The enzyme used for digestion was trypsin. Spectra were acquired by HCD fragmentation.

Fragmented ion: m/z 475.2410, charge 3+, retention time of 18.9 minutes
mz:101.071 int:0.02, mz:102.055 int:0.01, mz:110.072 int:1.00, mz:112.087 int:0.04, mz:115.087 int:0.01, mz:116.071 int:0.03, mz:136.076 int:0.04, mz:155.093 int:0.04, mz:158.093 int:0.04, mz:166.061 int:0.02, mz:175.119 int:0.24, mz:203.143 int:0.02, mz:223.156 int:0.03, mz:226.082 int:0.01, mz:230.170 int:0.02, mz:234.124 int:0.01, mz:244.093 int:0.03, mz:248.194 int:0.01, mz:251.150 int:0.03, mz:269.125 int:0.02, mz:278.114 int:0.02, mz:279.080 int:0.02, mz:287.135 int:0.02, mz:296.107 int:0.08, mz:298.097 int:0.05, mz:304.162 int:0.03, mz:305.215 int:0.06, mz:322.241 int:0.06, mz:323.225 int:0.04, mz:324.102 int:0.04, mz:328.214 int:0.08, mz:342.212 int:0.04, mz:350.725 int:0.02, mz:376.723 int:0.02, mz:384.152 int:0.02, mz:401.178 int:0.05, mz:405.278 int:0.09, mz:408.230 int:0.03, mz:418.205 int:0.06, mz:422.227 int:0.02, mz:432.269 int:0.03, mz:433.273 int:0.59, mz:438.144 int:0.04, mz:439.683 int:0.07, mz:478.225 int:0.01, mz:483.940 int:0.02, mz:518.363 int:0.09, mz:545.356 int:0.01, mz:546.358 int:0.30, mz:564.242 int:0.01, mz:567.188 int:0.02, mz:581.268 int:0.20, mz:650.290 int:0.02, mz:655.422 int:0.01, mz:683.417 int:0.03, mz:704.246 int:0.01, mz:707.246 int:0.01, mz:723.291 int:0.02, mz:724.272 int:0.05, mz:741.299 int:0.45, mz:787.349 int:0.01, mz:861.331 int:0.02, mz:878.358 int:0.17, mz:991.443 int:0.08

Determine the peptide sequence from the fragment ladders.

Since the precursor at m/z 475.2410 has charge 3+, its neutral mass is 1422.701 Da.

Series: y; read from: C-terminus; start: water plus a proton (19.018):
y1 175.119: +156.101 = R
y2 304.162: +129.043 = E
y3 418.205: +114.043 = N
y4 581.268: +163.063 = Y
y5 741.299: +160.031 = C(+57.02)
y6 878.358: +137.059 = H
y7 991.443: +113.085 = L/I
Delta (MH+ - last y): 432.27 = Q with the terminal +304.21

b ladder from the N-terminus, baseline proton = 1.007:
b1 433.273: +432.266 = Q with the terminal +304.21
b2 546.358: +113.085 = L/I
b3 683.417: +137.059 = H

Record: peptide (+304.21)-QLHC(+57.02)YNER, matched; mass 1422.700 Da, calculated. The masses do not tell L from I, so that choice is not read from the ladders.

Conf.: very strong, 99%
Explained peaks:
- 175.119: y1 +R
- 304.162: y2 +E
- 418.205: y3 +N
- 581.268: y4 +Y
- 741.299: y5 +C(+57.02)
- 878.358: y6 +H
- 439.683: y6^2+
- 991.443: y7 +L
- 433.273: b1 +(+304.21)-Q
- 546.358: b2 +L
- 683.417: b3 +H
- 342.212: b3^2+
- 422.227: b4^2+ +C(+57.02)
- 158.093: y1-NH3
- 287.135: y2-NH3
- 401.178: y3-NH3
- 564.242: y4-NH3
- 723.291: y5-H2O
- 724.272: y5-NH3
- 861.331: y6-NH3
- 405.278: a1
- 518.363: a2
- 655.422: a3
- 223.156: int(LH-CO)
- 226.082: int(NE-H2O)
- 244.093: int(NE)
- 251.150: int(LH)
- 278.114: int(YN)
- 296.107: int(C(+57.02)Y-CO)
- 298.097: int(HC(+57.02))
- 324.102: int(C(+57.02)Y)
- 438.144: int(C(+57.02)YN)
- 567.188: int(C(+57.02)YNE)
- 101.071: imm(Q)
- 102.055: imm(E)
- 110.072: imm(H)
- 112.087: imm(R-NH3)
- 136.076: imm(Y)
- 305.215: whole tag